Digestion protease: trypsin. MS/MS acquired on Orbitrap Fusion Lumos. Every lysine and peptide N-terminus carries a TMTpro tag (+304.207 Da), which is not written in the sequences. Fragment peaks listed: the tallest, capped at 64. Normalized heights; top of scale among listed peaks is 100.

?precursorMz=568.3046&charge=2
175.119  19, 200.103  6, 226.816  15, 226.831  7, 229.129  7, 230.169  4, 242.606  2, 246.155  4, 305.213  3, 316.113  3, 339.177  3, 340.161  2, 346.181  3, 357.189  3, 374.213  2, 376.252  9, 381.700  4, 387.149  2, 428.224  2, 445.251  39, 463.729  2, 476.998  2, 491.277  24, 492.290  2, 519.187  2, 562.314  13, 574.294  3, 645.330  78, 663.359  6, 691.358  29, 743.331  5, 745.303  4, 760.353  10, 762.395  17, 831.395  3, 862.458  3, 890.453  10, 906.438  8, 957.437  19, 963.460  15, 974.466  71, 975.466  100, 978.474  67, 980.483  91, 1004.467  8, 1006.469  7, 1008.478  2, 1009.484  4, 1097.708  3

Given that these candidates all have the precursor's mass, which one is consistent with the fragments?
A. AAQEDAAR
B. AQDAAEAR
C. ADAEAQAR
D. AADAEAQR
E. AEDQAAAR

Answer: C
Matched b and y fragment ions: 5 for A, 5 for B, 13 for C, 7 for D and 5 for E.

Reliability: secure, 99%
Peak assignments: 175.12 (y1) | 229.13 (y2-NH3) | 246.16 (y2) | 305.21 (whole tag) | 316.11 (int DAE) | 357.19 (y3-NH3) | 374.21 (y3) | 376.25 (b1) | 387.15 (int DAEA) | 428.22 (y4-NH3) | 445.25 (y4) | 491.28 (b2) | 562.31 (b3) | 574.29 (y5) | 645.33 (y6) | 663.36 (a4) | 691.36 (b4) | 743.33 (y7-NH3) | 760.35 (y7) | 762.40 (b5) | 862.46 (a6) | 890.45 (b6)